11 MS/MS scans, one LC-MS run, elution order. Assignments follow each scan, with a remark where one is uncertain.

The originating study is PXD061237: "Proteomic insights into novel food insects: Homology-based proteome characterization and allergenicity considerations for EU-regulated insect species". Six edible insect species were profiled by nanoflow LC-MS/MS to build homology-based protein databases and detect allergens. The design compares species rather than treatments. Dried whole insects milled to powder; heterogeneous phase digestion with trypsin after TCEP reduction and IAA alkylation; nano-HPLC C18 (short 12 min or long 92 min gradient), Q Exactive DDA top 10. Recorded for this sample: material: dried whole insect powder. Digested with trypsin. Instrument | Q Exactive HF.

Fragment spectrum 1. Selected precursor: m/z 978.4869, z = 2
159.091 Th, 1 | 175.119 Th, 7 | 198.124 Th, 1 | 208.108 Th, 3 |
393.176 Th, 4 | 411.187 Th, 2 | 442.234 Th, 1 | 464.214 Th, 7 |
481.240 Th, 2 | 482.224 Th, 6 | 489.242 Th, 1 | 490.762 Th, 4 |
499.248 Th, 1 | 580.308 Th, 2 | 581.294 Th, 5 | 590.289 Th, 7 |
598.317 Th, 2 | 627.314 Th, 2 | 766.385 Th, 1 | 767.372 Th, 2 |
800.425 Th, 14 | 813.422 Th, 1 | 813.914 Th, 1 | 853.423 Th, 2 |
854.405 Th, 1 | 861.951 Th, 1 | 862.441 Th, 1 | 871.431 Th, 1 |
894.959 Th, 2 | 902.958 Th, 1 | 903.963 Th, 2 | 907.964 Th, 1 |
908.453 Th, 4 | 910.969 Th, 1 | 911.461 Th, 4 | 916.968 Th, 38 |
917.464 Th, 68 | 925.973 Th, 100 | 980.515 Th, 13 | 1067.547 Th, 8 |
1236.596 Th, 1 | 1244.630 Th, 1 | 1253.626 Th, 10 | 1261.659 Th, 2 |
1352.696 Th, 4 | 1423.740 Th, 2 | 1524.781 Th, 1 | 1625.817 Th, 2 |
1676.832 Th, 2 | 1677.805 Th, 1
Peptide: unidentified
Neutral mass: 1954.959 Da

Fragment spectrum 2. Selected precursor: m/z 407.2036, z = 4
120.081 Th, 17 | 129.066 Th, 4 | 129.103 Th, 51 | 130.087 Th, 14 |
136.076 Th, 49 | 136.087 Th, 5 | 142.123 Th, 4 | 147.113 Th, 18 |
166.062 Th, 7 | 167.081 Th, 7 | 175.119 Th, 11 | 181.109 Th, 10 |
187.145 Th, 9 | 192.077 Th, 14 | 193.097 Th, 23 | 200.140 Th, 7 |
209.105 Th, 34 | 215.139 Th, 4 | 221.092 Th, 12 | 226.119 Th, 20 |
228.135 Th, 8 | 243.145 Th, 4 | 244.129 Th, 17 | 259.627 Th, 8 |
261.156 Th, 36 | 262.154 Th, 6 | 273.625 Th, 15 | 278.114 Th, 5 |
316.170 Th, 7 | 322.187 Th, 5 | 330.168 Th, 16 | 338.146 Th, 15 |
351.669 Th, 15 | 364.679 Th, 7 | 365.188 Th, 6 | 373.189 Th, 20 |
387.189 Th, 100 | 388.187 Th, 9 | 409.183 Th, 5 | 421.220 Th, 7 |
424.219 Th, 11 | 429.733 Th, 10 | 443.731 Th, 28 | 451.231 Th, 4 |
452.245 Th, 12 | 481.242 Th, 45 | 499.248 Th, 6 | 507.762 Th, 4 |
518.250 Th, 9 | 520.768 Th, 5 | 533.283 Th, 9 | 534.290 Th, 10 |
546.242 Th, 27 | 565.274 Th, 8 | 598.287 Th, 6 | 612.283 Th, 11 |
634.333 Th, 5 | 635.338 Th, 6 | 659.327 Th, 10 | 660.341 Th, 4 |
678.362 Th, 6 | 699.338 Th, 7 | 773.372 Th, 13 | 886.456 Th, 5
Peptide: unidentified
Neutral mass: 1624.785 Da

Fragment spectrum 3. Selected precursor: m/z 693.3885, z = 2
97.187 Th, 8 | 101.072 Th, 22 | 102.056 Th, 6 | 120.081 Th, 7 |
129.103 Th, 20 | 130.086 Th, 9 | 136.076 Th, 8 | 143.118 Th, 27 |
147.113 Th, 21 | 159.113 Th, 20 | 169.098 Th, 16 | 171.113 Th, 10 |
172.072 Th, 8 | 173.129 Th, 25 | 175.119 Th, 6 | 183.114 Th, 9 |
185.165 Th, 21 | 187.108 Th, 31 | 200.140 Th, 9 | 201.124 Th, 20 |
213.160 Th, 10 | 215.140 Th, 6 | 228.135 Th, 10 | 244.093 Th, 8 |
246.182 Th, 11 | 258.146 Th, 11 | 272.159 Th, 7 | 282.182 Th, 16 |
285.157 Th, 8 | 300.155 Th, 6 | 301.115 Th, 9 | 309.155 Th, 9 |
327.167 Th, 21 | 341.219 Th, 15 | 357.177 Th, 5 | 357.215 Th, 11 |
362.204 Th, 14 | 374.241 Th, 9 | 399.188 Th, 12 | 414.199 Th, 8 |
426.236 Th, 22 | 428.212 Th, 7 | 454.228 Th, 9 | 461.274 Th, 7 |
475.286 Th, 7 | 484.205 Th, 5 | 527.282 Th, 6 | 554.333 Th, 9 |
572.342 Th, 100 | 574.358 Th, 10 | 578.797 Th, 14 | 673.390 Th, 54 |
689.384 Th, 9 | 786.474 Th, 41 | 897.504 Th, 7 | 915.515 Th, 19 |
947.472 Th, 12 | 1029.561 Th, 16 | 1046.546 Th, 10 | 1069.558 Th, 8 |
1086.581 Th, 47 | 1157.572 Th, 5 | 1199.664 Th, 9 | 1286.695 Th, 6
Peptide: ADKGVELTPTQVK
Certainty: confident, 98%
Next best: nothing close
Error: +4.5 ppm | Neutral mass: 1384.762 Da
Annotated peaks:
101.072: imm Q
102.056: imm E
129.103: y1-H2O
130.086: y1-NH3
147.113: y1
246.182: y2
300.155: internal TPT
309.155: internal PTQ-H2O
327.167: internal PTQ
357.215: y3-NH3
374.241: y3
426.236: internal PTQV
428.212: internal TPTQ
454.228: b5-NH3
475.286: y4
554.333: y5-H2O
572.342: y5
673.390: y6
786.474: y7
897.504: y8-H2O
915.515: y8

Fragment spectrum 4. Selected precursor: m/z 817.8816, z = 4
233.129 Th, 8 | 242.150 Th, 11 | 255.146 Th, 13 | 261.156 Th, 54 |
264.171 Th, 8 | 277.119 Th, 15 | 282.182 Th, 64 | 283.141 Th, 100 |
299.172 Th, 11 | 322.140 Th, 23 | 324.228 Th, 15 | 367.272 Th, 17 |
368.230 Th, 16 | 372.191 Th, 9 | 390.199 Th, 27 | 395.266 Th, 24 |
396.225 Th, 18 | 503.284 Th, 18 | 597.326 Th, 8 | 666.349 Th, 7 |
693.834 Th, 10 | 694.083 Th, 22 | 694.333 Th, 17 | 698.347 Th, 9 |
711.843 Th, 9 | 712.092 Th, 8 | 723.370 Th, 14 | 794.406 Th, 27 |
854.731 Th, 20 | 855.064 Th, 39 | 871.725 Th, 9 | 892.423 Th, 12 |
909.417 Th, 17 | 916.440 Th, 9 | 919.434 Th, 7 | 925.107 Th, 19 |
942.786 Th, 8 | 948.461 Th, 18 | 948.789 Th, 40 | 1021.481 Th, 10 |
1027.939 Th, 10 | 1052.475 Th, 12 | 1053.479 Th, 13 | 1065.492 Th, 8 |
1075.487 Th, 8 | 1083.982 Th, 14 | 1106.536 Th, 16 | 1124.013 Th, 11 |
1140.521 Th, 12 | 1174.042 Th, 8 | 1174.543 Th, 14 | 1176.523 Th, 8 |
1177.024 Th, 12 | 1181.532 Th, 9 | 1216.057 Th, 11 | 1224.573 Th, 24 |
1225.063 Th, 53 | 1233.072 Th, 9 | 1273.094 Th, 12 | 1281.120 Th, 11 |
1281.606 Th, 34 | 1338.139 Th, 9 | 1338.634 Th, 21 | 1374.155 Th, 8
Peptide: no confident match
Neutral mass: 3267.497 Da

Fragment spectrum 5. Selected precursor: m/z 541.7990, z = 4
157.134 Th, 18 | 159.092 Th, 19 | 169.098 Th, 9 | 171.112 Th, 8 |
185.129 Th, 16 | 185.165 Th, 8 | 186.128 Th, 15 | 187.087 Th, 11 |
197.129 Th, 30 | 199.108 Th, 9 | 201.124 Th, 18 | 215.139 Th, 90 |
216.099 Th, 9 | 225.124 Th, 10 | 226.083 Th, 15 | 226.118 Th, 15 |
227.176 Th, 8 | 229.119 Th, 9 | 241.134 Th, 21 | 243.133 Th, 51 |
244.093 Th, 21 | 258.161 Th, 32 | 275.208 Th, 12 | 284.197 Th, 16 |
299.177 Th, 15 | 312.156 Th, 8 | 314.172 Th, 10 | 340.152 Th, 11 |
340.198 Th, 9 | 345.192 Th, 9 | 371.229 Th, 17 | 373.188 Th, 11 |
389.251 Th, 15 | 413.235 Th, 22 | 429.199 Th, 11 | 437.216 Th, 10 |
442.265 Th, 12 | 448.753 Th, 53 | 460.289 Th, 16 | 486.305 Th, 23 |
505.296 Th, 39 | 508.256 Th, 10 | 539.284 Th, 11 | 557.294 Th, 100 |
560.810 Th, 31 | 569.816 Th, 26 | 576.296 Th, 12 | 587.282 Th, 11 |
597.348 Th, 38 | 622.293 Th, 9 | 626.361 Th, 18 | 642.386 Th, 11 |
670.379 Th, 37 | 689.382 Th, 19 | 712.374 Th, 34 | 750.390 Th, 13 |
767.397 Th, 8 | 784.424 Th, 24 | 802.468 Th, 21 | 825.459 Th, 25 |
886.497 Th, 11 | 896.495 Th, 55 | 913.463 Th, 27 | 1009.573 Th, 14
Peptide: no peptide assigned
Neutral mass: 2163.167 Da

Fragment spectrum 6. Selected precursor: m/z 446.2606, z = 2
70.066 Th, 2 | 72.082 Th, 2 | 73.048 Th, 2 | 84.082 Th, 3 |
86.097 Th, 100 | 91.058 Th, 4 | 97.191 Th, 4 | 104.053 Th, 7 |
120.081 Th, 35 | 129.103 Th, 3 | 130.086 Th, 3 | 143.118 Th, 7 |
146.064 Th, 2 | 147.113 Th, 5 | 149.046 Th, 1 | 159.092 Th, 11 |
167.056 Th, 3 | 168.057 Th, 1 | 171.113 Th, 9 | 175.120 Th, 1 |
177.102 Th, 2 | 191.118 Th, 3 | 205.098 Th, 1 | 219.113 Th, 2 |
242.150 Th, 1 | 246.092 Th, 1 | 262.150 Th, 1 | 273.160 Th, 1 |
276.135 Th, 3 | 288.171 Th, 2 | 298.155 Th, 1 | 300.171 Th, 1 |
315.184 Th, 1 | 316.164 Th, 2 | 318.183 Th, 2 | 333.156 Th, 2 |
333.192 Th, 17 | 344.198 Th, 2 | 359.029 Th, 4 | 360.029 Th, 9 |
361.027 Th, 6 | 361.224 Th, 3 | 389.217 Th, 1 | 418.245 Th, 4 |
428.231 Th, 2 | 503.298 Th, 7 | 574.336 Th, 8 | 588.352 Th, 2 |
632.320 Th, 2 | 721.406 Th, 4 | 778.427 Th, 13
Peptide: LGFAGLWK
Certainty: fairly confident, 95%
Next best: nothing close
Error: +5.9 ppm | Neutral mass: 890.507 Da
Annotated peaks:
84.082: imm K-NH3
86.097: imm L/I
120.081: imm F
129.103: y1-H2O
130.086: y1-NH3
143.118: a2
147.113: y1
159.092: imm W
171.113: b2
177.102: internal GF-CO
191.118: internal FA-CO
205.098: internal GF
219.113: internal FA
242.150: internal AGL
276.135: internal GFA
300.171: b3-H2O
315.184: y2-H2O
316.164: y2-NH3
318.183: b3
333.156: internal GFAG
333.192: y2
361.224: a4
389.217: b4
428.231: b5-H2O
503.298: y4
574.336: y5
721.406: y6
778.427: y7

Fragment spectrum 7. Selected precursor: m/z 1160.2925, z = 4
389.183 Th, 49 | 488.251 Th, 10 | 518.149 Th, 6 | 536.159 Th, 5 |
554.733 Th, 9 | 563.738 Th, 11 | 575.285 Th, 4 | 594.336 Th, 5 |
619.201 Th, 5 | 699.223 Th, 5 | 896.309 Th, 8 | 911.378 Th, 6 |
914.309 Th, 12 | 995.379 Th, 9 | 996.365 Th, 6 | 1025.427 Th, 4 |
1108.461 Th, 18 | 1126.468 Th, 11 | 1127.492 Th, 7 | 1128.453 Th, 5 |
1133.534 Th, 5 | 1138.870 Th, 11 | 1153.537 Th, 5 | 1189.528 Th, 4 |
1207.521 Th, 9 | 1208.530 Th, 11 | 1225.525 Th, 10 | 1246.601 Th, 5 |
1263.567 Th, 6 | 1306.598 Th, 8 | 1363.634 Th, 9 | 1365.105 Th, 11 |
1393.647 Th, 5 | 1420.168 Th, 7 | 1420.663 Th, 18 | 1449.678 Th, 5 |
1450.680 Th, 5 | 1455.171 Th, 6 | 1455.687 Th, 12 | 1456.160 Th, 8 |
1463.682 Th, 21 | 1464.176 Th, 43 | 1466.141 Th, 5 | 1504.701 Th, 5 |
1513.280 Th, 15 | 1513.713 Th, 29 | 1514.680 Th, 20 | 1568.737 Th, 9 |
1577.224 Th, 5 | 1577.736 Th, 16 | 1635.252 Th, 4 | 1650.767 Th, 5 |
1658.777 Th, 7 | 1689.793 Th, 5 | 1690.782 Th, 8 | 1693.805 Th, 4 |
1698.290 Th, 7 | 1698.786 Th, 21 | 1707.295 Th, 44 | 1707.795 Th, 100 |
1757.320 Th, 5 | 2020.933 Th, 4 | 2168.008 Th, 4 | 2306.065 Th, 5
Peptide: no peptide assigned
Neutral mass: 4637.141 Da

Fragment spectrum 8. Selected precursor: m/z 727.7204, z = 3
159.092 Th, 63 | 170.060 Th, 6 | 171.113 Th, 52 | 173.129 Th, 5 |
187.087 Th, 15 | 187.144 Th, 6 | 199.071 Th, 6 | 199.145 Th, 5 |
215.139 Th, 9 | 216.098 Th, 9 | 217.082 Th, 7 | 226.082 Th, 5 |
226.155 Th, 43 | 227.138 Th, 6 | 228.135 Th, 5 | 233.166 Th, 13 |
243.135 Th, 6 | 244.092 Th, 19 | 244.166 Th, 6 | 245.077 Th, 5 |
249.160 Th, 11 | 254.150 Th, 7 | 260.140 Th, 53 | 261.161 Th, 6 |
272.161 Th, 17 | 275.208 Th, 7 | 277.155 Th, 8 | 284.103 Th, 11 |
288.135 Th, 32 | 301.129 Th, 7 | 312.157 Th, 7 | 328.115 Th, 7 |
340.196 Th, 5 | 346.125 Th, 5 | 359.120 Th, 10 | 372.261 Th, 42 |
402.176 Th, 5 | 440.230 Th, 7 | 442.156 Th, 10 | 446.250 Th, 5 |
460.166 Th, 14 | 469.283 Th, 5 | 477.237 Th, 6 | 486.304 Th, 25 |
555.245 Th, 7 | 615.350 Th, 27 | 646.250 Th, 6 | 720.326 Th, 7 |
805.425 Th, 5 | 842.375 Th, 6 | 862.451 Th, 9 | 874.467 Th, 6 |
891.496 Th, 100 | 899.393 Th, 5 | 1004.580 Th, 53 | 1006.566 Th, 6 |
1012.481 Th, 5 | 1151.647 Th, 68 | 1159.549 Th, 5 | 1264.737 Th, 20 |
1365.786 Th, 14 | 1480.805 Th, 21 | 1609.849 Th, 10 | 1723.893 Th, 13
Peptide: GITWNEDTLFIYLENPKK
Certainty: confident, 98%
Next best: nothing close
Error: +11.0 ppm | Neutral mass: 2180.139 Da
Annotated peaks:
159.092: imm W
171.113: b2
187.144: internal IT-CO
199.071: internal DT-H2O
215.139: internal IT
216.098: internal NE-CO
217.082: internal DT
226.082: internal NE-H2O
226.155: internal PK
233.166: internal LF-CO
243.135: internal LE
244.092: internal NE
244.166: a3
245.077: internal ED
249.160: internal IY-CO
254.150: b3-H2O
260.140: internal TW-CO
261.161: internal LF
272.161: b3
275.208: y2
277.155: internal IY
288.135: internal TW
301.129: internal WN
328.115: internal EDT-H2O
340.196: internal NPK
346.125: internal EDT
359.120: internal NED
372.261: y3
402.176: internal TWN
440.230: b4-H2O
446.250: y7²⁺
460.166: internal NEDT
469.283: y4-NH3
477.237: internal DTLF
486.304: y4
615.350: y5
805.425: y13²⁺
862.451: y14²⁺
874.467: y7-NH3
891.496: y7
899.393: b8-H2O
1004.580: y8
1012.481: b9-H2O
1151.647: y9
1159.549: b10-H2O
1264.737: y10
1365.786: y11
1480.805: y12
1609.849: y13
1723.893: y14

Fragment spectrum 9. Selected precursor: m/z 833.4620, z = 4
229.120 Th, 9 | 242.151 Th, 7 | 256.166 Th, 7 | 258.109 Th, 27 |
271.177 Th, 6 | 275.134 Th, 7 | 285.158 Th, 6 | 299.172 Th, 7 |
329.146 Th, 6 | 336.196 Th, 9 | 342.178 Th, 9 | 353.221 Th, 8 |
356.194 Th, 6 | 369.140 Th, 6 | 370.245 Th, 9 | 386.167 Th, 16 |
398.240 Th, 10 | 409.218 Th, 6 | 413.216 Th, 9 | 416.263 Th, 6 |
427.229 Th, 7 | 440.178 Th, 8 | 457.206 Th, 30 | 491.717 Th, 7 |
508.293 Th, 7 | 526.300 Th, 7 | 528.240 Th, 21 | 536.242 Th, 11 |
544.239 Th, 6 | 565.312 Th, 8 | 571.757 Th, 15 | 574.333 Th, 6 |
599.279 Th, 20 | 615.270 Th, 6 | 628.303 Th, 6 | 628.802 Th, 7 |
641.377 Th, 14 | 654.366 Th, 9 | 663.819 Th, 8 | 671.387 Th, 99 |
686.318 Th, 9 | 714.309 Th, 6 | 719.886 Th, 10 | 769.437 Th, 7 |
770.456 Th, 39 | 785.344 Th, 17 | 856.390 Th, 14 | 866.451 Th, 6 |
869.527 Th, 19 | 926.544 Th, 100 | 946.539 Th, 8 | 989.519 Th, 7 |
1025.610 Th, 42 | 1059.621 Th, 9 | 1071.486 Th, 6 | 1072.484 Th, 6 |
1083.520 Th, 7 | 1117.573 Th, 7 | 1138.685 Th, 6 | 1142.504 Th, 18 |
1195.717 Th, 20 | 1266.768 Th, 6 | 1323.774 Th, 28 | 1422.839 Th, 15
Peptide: unassigned
Neutral mass: 3329.819 Da

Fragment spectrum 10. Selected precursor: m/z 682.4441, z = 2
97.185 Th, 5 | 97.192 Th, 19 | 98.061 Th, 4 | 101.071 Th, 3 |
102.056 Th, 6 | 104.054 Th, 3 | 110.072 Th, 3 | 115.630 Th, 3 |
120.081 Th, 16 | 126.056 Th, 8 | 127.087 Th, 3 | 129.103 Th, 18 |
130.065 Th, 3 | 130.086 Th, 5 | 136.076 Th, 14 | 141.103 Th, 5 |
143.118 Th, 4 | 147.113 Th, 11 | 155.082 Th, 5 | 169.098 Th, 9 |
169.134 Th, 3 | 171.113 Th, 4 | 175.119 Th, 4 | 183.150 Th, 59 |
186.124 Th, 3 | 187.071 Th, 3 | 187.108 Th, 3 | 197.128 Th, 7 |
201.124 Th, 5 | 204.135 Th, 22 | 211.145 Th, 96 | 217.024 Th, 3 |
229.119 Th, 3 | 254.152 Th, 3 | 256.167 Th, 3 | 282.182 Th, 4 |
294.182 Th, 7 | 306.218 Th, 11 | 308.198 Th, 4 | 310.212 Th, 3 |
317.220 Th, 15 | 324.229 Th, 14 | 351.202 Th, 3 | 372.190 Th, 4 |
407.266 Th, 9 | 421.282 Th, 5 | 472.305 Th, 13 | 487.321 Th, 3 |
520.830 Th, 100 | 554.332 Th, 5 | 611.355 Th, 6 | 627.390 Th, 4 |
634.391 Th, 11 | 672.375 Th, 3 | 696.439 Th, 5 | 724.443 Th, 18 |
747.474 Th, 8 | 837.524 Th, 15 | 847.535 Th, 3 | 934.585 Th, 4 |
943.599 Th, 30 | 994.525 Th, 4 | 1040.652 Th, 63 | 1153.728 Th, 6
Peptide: not identified
Neutral mass: 1362.874 Da

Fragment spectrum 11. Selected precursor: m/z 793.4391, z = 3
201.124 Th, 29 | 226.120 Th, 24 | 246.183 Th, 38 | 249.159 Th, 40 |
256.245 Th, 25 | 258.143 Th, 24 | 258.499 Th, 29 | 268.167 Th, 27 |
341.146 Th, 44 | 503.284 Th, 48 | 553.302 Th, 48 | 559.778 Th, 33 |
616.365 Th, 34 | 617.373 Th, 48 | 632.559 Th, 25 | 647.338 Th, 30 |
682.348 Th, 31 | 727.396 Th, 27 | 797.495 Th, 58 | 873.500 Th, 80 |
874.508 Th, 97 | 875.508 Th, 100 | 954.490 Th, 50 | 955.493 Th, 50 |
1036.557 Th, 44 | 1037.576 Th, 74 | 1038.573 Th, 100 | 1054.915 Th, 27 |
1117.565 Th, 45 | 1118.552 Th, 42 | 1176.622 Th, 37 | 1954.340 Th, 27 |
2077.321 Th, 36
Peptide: unknown
Neutral mass: 2377.295 Da